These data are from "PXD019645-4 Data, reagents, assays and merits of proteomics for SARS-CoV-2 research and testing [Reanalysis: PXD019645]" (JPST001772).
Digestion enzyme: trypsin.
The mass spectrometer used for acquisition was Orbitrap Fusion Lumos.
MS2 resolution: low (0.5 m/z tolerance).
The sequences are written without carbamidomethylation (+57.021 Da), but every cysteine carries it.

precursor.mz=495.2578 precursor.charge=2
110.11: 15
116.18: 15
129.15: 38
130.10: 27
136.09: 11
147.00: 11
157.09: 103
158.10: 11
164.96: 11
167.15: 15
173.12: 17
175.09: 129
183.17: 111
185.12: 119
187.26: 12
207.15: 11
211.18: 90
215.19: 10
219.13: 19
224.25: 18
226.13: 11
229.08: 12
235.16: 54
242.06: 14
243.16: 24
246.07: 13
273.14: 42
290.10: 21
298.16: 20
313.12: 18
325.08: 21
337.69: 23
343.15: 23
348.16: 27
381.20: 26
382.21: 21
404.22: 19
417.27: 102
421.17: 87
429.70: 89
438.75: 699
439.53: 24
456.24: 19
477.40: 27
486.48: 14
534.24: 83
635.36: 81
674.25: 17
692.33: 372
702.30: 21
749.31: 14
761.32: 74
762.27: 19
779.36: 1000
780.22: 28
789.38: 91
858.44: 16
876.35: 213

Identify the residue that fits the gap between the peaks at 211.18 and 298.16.
For a gap of 86.98, the match is serine (S), with residue mass 87.03.

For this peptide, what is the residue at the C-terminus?
R, that is, arginine.

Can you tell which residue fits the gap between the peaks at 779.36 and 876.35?
The distance between the peaks is 96.99, which fits the residue mass of proline (P), 97.05.

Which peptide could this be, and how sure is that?
1. LPSGTIMDR	99%

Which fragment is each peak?
157.09: y1-H2O
175.09: y1
183.17: a2
211.18: b2
273.14: y2-NH3
290.10: y2
298.16: b3
337.69: y6-H2O^2
381.20: y7-H2O^2
421.17: y3
429.70: y8-H2O^2
438.75: y8^2
534.24: y4
635.36: y5
692.33: y6
761.32: y7-H2O
762.27: y7-H2O+i
779.36: y7
780.22: y7+i
876.35: y8

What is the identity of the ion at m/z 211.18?
At m/z 211.18 the ion is b2, which denotes the first 2 residues (LP), charge 1+.